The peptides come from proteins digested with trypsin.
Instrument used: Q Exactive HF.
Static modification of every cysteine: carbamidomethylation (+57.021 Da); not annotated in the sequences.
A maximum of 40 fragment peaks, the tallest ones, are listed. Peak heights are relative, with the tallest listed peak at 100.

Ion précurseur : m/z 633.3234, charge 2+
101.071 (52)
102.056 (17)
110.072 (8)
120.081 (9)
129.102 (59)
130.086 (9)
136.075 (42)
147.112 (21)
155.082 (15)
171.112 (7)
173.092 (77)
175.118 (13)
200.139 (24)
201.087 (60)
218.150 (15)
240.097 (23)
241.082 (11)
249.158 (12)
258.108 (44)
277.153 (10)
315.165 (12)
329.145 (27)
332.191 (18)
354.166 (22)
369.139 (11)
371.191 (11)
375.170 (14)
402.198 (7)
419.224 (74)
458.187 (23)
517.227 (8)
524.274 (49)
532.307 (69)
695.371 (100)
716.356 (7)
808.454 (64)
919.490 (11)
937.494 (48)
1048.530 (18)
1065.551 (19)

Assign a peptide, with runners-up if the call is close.
AEQELYLSNAK [0.99]

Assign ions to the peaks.
imm Q at 101.071, imm E at 102.056, y1-18 at 129.102, y1-17 at 130.086, imm Y at 136.075, y1 at 147.112, a2 at 173.092, y2-18 at 200.139, b2 at 201.087, y2 at 218.150, internal EQ-18 at 240.097, internal LY-28 at 249.158, internal EQ at 258.108, internal LY at 277.153, y3-17 at 315.165, b3 at 329.145, y3 at 332.191, internal QEL at 371.191, y4-17 at 402.198, y4 at 419.224, b4 at 458.187, y9-18^2 at 524.274, y5 at 532.307, y6 at 695.371, y7 at 808.454, y8-18 at 919.490, y8 at 937.494, y9-17 at 1048.530, y9 at 1065.551

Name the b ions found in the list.
b2, b3 and b4.

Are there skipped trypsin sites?
It has none.